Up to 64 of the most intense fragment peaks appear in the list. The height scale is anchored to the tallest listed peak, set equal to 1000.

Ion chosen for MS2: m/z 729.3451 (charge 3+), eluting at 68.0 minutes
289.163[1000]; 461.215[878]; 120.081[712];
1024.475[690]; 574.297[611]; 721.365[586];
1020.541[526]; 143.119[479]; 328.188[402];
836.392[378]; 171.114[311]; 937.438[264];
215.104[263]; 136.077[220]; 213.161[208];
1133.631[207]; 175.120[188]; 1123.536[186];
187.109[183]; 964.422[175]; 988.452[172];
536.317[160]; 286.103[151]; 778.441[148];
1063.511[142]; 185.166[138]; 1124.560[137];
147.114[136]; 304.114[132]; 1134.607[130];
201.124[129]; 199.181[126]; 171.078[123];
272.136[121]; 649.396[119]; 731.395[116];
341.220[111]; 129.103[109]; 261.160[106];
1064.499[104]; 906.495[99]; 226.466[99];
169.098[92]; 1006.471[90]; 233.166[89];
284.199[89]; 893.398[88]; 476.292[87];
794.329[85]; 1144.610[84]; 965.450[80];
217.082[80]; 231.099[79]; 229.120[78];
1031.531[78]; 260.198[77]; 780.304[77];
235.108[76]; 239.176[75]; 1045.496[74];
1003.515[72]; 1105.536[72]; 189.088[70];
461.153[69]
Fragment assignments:
| m/z | ion |
|---|---|
| 289.163 | y2 |
| 461.215 | y4 |
| 120.081 | Imm-F |
| 1024.475 | y9 |
| 574.297 | y5 |
| 721.365 | y6 |
| 143.119 | a2 |
| 836.392 | y7 |
| 171.114 | b2 |
| 937.438 | y8 |
| 215.104 | int DV |
| 136.077 | Imm-Y |
| 175.120 | y1 |
| 1123.536 | y10 |
| 187.109 | int VS |
| 964.422 | b9 |
| 286.103 | int STD-H2O |
| 1063.511 | b10 |
| 304.114 | int STD |
| 171.078 | int ST-H2O |
| 272.136 | y2-NH3 |
| 341.220 | b4 |
| 261.160 | int FI |
| 169.098 | int VS-H2O |
| 1006.471 | y9-H2O |
| 233.166 | int FI-CO |
| 284.199 | b3 |
| 217.082 | int TD |
| 231.099 | int TE |
| 1045.496 | b10-H2O |
| 1105.536 | y10-H2O |
| 189.088 | int ST |
| 461.153 | int TEDD |
Hits:
  GILGYTEDDVVSTDFIGDNR (0.50)
  GILGYTEDDVVSTDFLGDNR (0.50)
These differ only by I and L, which have the same mass.

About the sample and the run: Enzyme used for proteolysis: trypsin. Precursor fragmentation: HCD.